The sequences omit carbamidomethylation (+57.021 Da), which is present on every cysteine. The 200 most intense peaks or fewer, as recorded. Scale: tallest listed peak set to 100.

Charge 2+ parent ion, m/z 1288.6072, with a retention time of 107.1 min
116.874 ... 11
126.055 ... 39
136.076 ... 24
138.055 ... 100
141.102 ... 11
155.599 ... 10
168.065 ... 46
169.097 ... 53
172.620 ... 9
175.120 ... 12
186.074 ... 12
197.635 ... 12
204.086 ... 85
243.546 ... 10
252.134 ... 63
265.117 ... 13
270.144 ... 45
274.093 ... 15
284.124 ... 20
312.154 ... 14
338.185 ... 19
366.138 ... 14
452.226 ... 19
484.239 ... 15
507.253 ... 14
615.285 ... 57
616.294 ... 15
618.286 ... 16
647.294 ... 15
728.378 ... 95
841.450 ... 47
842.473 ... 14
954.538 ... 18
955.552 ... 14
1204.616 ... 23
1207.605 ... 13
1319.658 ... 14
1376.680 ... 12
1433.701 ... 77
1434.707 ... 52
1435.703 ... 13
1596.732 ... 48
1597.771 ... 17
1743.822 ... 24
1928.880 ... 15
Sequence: VDPATYGQFYGGDSYIILYNYR with an M+1 precursor, 0.85
Chemical formula: C121H167N27O36
Calculated mass: 2574.2067 Da
Matched intensity: 66%
Residues whose order the peaks leave open: V1-P3, A4-T5, G7-Q8, S14-Y15
Identified fragments: 136.076 imm(Y); 141.102 int PA-CO; 169.097 int PA; 175.120 y1; 252.134 int PAT-H2O; 265.117 int TY; 270.144 int PAT; 284.124 int DPA; 312.154 b3; 338.185 y2; 452.226 y3; 484.239 b5; 615.285 y4; 616.294 y4 13C; 618.286 int PATYGQ; 647.294 b6; 728.378 y5; 841.450 y6; 954.538 y7; 1204.616 y9; 1319.658 y10; 1376.680 y11; 1433.701 y12; 1434.707 y12 13C; 1435.703 y12 13C2; 1596.732 y13; 1743.822 y14; 1928.880 y16

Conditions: The sample under study is from Homo sapiens. The technique used to fragment the peptides was HCD.